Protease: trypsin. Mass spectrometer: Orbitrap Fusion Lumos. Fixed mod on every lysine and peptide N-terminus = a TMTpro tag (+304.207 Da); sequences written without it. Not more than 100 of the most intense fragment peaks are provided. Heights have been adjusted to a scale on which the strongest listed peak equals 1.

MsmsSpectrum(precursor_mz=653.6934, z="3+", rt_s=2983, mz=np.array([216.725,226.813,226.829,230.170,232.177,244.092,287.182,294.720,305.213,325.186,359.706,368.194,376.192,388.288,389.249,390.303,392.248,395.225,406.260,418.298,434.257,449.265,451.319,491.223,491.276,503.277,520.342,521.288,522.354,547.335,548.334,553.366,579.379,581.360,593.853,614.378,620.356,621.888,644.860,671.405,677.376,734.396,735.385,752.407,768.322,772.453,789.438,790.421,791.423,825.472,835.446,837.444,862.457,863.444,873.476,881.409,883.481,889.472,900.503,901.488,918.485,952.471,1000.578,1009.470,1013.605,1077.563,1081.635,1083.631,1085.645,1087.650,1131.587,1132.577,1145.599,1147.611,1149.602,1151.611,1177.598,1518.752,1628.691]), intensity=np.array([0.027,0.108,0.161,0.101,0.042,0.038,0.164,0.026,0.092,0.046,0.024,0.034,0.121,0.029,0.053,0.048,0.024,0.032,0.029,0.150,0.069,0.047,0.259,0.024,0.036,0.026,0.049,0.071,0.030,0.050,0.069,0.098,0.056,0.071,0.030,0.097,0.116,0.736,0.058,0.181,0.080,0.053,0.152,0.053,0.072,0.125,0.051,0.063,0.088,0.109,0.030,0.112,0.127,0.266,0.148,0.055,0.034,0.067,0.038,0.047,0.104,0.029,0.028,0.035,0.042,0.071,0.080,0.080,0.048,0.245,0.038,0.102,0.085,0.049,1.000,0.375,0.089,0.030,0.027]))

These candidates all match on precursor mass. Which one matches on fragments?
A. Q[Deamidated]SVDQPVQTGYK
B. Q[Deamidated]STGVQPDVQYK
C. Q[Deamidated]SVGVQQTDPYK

Best fit: A
Matches (b and y ions) = 10 for A, 4 for B and 6 for C.

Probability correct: 0.99
Assignments:
y1	451.319
y2	614.378
y3	671.405
y4	772.453
y5	900.503
b1	434.257
b2	521.288
b3	620.356
b4	735.385
b5	863.444
y5-NH3	883.481
b2-H2O	503.277
a1	406.260
a5	835.446
whole tag	305.213